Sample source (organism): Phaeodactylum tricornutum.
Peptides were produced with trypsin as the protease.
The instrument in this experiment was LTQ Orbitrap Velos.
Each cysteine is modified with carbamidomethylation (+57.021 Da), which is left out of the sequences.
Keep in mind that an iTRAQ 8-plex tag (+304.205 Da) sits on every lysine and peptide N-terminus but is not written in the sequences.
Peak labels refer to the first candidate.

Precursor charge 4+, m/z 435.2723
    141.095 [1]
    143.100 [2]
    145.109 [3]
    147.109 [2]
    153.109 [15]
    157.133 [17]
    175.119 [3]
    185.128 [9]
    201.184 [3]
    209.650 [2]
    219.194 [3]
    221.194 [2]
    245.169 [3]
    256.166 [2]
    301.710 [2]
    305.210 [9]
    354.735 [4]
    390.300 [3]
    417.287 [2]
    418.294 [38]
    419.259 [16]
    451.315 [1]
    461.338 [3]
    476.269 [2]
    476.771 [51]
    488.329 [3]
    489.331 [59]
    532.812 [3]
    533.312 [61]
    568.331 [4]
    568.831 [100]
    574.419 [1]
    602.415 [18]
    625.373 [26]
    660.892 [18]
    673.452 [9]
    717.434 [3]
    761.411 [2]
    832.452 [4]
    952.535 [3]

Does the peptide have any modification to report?
No modifications to list.

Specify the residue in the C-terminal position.
Arginine [R].

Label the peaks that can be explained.
- 175.119: y1+ +R
- 354.735: y3++ +TK
- 419.259: y4++ +E
- 952.535: y5+ +D
- 476.771: y5++
- 533.312: y6++ +I
- 568.831: y7++ +A
- 625.373: y8++ +L
- 660.892: y9++ +A
- 418.294: b1+ +L
- 489.331: b2+ +A
- 602.415: b3+ +L
- 673.452: b4+ +A
- 390.300: a1+
- 461.338: a2+
- 574.419: a3+
- 157.133: int. AL-CO
- 185.128: int. AL
- 256.166: int. ALA
- 305.210: cleaved tag

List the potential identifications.
  LALAIDETKR - 0.99

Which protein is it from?
phosphoserine transaminase (PTTT1_LOCUS269, A0A8J9WZU8), residues 40 to 49.

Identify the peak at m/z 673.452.
Peak m/z 673.452 -> b4+: the first 4 residues (LALA), charge 1+.

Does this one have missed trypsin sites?
1 missed: after K9.